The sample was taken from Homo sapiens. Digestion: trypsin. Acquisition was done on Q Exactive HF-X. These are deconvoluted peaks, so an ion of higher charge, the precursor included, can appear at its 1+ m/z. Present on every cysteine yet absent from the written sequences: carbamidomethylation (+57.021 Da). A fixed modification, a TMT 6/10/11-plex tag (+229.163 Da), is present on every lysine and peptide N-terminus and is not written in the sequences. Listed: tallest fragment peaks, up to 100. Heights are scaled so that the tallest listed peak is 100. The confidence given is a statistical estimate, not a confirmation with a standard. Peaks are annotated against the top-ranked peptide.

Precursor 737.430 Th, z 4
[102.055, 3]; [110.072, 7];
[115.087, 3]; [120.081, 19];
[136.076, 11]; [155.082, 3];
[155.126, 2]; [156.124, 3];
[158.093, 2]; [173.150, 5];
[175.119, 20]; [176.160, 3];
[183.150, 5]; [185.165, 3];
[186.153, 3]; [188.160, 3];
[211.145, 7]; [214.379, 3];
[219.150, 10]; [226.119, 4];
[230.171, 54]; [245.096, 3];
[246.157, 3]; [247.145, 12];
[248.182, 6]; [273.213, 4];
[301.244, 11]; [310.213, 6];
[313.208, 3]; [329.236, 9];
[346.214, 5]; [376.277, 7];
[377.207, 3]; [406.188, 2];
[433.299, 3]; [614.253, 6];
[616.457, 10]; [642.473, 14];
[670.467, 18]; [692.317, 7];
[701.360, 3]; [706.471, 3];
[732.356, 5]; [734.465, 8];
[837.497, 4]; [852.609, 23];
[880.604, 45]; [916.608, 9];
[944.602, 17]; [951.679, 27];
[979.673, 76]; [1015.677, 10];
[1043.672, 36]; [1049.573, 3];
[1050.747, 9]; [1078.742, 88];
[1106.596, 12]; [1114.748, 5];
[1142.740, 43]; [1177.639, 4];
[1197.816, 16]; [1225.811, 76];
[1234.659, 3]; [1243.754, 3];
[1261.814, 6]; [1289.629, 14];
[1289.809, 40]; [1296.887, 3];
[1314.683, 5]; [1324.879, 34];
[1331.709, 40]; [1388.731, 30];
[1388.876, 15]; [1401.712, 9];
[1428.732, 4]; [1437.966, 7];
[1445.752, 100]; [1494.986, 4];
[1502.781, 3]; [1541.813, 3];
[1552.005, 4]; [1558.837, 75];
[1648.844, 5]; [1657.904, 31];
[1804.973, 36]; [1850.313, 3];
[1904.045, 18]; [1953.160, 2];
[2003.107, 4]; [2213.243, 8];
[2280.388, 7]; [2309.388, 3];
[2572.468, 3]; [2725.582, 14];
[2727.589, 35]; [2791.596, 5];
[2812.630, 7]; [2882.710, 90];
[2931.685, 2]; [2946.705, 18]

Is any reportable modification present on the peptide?
Yes. To report: oxidation on M1.

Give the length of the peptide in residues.
The peptide has 22 residues.

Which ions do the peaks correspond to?
1445.75 = y13+, 1078.74 = b6-CH4SO+, 979.67 = b5-CH4SO+, 1225.81 = b7-CH4SO+, 1558.84 = y14+, 230.17 = cleaved tag, 880.60 = b4-CH4SO+, 1142.74 = b6+, 1331.71 = y11+, 1289.81 = b7+, 1804.97 = y16+, 1043.67 = b5+, 1324.88 = b8-CH4SO+, 1657.90 = y15+, 1388.73 = y12+, 175.12 = y1+, 120.08 = F immonium, 2946.71 = precursor+, 1904.05 = y17+, 670.47 = b2-CH4SO+, 944.60 = b4+, 1388.88 = b8+, 1106.60 = y8+, 1015.68 = a5+, 916.61 = a4+, 734.47 = b2+, 2213.24 = y20+, 1437.97 = b9-CH4SO+, 692.32 = y6+, 1261.81 = a7+, 310.21 = internal PLV, 346.21 = internal VVF, 1314.68 = y11-NH3+, 1114.75 = a6+, 2003.11 = y18+, 1177.64 = y9+, 1428.73 = y13-NH3+, 226.12 = internal PGA, 1552.01 = b11-CH4SO+, 1494.99 = b10-CH4SO+, 1234.66 = y10+, 246.16 = y2+, 1541.81 = y14-NH3+, 706.47 = a2+, 377.21 = b1+, 1049.57 = y7+, 158.09 = y1-NH3+, 406.19 = y3+

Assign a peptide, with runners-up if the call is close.
M(+15.99)KPLVVFVLGGPGAGKGTQCAR (0.99)

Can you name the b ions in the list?
b1, b2, b4, b5, b6, b7 and b8.

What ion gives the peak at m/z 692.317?
The identity of the m/z 692.317 peak is y6+: the last 6 residues (GTQCAR), charge 1+.

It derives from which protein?
UMP-CMP kinase (CMPK1, P30085), residues 1 to 22.